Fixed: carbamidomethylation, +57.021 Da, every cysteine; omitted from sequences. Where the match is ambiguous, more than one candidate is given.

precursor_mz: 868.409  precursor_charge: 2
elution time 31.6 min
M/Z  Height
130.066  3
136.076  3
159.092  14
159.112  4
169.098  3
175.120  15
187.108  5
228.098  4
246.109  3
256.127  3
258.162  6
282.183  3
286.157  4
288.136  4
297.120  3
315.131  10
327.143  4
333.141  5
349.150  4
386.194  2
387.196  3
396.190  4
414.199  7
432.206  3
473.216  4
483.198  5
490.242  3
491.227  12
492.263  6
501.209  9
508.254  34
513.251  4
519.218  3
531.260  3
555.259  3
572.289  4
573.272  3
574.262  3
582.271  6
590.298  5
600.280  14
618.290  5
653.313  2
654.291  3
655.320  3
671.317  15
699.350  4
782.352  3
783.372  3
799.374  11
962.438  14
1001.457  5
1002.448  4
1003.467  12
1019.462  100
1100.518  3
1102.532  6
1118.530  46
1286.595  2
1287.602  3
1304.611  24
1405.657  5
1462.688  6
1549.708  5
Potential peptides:
1. VSSGTWVGYQYP[+15.9949]GYR | medium
Ions assigned: 175.12 [y1], 508.25 [y4], 671.32 [y5], 799.37 [y6], 962.44 [y7], 1019.46 [y8], 1118.53 [y9], 1304.61 [y10], 1405.66 [y11], 1462.69 [y12], 1549.71 [y13], 187.11 [b2], 432.21 [b5], 618.29 [b6], 490.24 [y4-H2O], 491.23 [y4-NH3], 654.29 [y5-NH3], 782.35 [y6-NH3], 169.10 [b2-H2O], 256.13 [b3-H2O], 414.20 [b5-H2O], 600.28 [b6-H2O], 699.35 [b7-H2O], 159.11 [a2], 590.30 [a6], 228.10 [int. SGT-H2O], 246.11 [int. SGT], 258.16 [int. WV-CO], 286.16 [int. WV], 288.14 [int. TW], 333.14 [int. SSGT], 349.15 [int. GYQ], 136.08 [immonium Y], 159.09 [immonium W]

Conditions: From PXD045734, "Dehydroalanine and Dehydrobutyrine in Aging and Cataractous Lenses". Sample source (organism): Homo sapiens. Conditions of this sample: material: lens fiber cells; extract: urea-insoluble fraction. Digestion of the proteins employed trypsin. Instrument used: Q Exactive. Fragmentation used: HCD.